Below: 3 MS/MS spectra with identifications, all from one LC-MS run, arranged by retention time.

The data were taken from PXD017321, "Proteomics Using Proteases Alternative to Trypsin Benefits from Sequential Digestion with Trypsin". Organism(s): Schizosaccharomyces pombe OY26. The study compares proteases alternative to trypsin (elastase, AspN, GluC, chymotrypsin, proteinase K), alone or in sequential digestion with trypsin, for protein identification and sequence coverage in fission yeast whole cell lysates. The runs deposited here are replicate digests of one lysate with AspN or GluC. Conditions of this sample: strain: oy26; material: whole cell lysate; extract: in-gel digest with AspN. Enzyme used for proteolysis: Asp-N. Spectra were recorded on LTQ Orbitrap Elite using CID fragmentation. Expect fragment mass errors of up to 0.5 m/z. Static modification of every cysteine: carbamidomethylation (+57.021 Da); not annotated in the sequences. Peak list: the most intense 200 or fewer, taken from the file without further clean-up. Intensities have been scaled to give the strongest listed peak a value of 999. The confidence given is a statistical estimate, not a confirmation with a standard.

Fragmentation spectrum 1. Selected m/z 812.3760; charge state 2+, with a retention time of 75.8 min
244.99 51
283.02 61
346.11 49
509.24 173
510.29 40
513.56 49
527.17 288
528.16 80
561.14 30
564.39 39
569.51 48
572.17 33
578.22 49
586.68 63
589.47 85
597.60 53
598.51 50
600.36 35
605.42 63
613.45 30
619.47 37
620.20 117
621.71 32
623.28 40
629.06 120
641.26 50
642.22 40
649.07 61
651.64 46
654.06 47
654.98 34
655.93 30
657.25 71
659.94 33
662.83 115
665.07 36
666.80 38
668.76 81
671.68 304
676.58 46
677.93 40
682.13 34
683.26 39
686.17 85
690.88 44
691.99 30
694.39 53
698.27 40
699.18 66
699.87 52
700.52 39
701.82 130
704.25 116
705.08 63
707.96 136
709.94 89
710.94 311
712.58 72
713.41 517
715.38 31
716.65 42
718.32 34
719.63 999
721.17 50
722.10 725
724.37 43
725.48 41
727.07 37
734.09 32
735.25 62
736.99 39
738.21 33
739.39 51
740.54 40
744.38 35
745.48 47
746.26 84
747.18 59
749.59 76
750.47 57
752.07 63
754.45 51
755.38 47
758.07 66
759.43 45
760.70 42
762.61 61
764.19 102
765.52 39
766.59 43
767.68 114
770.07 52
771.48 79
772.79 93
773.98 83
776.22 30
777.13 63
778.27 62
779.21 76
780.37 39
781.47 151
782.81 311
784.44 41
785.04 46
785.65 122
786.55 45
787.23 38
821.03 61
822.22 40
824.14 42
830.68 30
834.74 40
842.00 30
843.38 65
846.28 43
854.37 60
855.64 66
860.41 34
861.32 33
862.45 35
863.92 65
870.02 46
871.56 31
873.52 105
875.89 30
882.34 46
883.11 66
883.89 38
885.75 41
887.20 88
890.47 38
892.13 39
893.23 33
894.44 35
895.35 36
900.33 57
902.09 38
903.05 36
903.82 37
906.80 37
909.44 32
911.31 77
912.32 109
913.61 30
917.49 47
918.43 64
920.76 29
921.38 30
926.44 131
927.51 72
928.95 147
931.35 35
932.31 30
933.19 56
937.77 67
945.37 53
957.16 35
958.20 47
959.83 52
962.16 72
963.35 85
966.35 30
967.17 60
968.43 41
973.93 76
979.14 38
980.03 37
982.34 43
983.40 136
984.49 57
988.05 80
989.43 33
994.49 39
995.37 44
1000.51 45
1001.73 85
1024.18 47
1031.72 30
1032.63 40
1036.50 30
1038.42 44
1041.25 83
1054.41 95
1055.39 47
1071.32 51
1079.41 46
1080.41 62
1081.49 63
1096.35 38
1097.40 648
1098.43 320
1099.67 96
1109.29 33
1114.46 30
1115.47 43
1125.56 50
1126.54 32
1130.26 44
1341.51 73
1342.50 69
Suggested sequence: DAPNTAQRENPFTY (confidence 0.99)
PTMs: none
Molecular formula: C70H102N20O25
Share of listed intensity explained: 30%
Cleavages seen: 8 of 13
Protein's organism: Schizosaccharomyces pombe
Annotation: 283.02 y2 | 509.24 y4-H2O | 510.29 y4-H2O isotope | 527.17 y4 | 528.16 y4 isotope | 641.26 y5 | 671.68 b12++ | 698.27 b7 | 719.63 y12++ | 722.10 b13++ | 854.37 b8 | 926.44 y7 | 927.51 y7 isotope | 983.40 b9 | 984.49 b9 isotope | 1054.41 y8 | 1055.39 y8 isotope | 1097.40 b10 | 1098.43 b10 isotope | 1341.51 b12 | 1342.50 b12 isotope

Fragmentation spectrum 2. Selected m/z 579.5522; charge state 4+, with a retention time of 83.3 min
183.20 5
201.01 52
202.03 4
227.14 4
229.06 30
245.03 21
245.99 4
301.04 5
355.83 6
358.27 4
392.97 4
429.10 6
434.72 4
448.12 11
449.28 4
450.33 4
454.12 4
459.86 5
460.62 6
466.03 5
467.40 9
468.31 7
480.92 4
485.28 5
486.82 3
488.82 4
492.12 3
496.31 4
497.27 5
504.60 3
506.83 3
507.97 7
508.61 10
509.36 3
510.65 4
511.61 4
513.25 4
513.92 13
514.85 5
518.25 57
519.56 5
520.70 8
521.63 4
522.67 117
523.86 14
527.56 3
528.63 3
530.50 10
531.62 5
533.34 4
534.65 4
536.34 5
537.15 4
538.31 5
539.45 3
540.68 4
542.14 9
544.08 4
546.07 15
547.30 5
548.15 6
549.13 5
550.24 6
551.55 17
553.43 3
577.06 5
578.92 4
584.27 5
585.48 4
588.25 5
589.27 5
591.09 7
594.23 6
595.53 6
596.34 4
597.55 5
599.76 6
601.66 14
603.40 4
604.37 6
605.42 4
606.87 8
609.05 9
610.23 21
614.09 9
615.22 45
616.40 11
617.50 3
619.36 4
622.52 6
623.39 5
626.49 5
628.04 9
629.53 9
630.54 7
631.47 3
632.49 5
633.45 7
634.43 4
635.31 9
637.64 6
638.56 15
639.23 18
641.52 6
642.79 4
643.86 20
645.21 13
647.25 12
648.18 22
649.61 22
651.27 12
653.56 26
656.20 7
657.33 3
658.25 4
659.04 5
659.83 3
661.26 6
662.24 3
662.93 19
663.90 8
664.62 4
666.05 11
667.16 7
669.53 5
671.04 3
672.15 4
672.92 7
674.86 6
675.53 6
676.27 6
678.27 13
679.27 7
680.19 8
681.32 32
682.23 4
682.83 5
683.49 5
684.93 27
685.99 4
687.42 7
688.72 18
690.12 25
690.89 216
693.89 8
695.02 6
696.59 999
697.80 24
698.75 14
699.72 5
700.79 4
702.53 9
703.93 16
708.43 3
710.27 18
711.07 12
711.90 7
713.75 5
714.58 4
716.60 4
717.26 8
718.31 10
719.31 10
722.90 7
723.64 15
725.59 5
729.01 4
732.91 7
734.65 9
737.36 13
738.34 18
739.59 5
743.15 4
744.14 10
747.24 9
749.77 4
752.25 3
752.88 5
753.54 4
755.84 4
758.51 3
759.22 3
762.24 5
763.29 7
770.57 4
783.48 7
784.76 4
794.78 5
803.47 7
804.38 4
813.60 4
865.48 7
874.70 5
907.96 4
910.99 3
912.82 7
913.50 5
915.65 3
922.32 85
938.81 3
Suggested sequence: DLPIETLNKHIETTNTHLPE (confidence 0.90)
PTMs: none
Molecular formula: C101H163N27O35
Share of listed intensity explained: 37%
Cleavages seen: 3 of 19
Protein's organism: Schizosaccharomyces pombe
Annotation: 201.01 a2 | 229.06 b2 | 245.03 y2 | 653.56 b17+++ | 696.59 y18+++

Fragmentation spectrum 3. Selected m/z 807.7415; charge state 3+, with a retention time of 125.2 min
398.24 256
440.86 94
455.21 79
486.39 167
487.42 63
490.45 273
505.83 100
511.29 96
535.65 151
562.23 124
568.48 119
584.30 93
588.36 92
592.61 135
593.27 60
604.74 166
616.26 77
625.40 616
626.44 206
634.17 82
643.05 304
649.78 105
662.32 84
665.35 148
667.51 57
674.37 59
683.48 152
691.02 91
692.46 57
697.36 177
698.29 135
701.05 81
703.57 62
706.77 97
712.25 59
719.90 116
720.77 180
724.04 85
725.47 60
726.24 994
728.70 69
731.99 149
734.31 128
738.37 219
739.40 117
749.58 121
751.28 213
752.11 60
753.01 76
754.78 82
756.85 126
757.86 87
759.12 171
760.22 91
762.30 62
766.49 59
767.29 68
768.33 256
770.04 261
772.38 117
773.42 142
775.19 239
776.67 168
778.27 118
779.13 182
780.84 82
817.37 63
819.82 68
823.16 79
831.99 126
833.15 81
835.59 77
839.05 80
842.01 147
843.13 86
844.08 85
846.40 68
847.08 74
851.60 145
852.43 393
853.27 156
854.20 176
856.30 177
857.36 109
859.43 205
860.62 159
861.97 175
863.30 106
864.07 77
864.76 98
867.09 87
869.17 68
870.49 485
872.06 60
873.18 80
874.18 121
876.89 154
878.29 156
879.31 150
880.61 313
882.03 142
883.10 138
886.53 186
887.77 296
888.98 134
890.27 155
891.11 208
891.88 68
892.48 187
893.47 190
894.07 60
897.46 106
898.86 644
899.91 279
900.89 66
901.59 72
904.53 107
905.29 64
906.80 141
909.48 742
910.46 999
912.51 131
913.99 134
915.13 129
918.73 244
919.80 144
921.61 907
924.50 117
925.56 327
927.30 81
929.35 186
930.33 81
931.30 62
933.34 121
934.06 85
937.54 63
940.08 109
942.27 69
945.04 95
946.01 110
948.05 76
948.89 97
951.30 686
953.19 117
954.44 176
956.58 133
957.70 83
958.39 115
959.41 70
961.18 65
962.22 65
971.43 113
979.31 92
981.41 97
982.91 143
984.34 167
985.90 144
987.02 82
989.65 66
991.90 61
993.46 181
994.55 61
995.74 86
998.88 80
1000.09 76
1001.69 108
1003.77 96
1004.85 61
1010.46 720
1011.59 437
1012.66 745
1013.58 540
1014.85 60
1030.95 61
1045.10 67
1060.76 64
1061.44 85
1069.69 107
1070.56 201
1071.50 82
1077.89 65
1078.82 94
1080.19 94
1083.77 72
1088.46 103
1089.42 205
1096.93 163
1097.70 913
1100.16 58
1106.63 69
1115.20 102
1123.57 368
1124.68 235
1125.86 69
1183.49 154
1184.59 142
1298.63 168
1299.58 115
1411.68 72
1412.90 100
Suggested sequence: DIPNGSVLENCVITGNLNILEH (confidence 0.99)
PTMs: only the fixed ones
Molecular formula: C103H169N29O36S
Share of listed intensity explained: 23%
Cleavages seen: 10 of 21
Protein's organism: Schizosaccharomyces pombe
Annotation: 398.24 y3 | 455.21 y8++ | 511.29 y4 | 584.30 b6 | 625.40 y5 | 626.44 y5 isotope | 649.78 b12++ | 665.35 b7-H2O | 738.37 y6 | 739.40 y6 isotope | 756.85 b14++ | 852.43 y7 | 853.27 y7 isotope | 892.48 y8-NH3 | 898.86 b17++ | 909.48 y8 | 925.56 b9 | 1010.46 y9 | 1011.59 y9 isotope | 1012.66 b19++ | 1106.63 y10-NH3 | 1123.57 y10 | 1124.68 y10 isotope | 1298.63 b12 | 1299.58 b12 isotope | 1411.68 b13